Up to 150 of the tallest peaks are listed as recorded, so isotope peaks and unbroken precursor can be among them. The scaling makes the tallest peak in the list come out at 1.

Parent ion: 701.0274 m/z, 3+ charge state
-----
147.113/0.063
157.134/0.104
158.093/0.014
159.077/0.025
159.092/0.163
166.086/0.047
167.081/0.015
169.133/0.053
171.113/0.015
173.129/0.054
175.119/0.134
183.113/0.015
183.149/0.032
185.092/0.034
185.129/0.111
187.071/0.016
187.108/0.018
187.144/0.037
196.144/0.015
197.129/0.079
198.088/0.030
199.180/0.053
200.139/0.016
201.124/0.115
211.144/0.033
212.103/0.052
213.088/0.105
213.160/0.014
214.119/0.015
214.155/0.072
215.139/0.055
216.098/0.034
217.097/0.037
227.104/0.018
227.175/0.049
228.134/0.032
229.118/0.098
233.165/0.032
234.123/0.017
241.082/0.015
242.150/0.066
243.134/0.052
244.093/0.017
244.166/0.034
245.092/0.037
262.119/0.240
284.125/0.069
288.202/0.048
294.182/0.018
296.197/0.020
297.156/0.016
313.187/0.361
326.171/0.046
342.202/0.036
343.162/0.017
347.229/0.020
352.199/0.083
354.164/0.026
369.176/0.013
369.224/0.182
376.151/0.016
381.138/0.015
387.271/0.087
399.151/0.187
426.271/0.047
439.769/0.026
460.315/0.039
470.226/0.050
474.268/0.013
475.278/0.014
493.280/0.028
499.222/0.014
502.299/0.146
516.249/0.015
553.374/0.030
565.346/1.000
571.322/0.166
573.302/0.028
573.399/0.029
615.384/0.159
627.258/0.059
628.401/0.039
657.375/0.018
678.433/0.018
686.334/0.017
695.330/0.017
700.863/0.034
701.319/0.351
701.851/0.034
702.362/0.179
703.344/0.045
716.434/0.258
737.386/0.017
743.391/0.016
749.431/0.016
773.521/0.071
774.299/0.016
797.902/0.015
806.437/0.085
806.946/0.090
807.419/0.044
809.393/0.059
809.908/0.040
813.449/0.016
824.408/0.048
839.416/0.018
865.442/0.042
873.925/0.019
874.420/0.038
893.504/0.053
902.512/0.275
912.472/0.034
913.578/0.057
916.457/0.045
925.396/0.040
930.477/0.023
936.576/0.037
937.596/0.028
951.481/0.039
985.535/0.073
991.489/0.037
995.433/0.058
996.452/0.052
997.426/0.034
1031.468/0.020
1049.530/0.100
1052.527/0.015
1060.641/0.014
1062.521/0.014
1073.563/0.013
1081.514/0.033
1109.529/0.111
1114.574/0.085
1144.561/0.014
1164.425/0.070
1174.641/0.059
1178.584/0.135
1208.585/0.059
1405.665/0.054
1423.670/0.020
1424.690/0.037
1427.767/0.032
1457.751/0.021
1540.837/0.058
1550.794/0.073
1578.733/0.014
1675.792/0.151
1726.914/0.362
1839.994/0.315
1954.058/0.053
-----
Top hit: ALQIPDADVEM[Oxidation]WTIDVIR
Est. probability: 0.99
PTMs: oxidation on M11
Calculated mass: 2100.0561 Da
Share of listed intensity explained: 28%
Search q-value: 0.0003
Organism: Sordaria macrospora
Measured neutral mass: 2100.060 Da
Assignments:
  313.187 b3
  902.512 y7
  716.434 y6
  399.151 int PDAD
  159.092 imm. W
  615.384 y5
  1675.792 y14
  502.299 y4
  1178.584 y9
  175.119 y1
  185.129 b2
  157.134 a2
  1049.530 y8
  387.271 y3
  284.125 int PDA
  627.258 int PDADVE
  288.202 y2
  824.408 b8
  426.271 b4
  326.171 int IPD
  376.151 int VEM[Oxidation]
  1052.527 b10
  1578.733 y13
  158.093 y1-NH3

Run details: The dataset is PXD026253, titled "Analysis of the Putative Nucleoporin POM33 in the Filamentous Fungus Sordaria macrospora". The analysed material came from Sordaria macrospora. Mycelium grown 3 d in liquid BMM; anti-TagRFP-T immunoprecipitation on Protein G Dynabeads; SDS-PAGE, lanes cut into 4 pieces, tryptic in-gel digestion, C18 StageTips; nanoLC C18 94 min gradient, Q Exactive HF, top10 HCD DDA; MaxQuant LFQ. Recorded for this sample: material: mycelium; medium: biomalt maize medium (BMM), liquid; time: 3 days growth; extract: anti-TagRFP-T pulldown, in-gel tryptic digest. Proteolytic enzyme: trypsin. Note that the instrument was Q Exactive HF. Where isotope peaks gave a fragment's charge, it was converted to its singly charged m/z.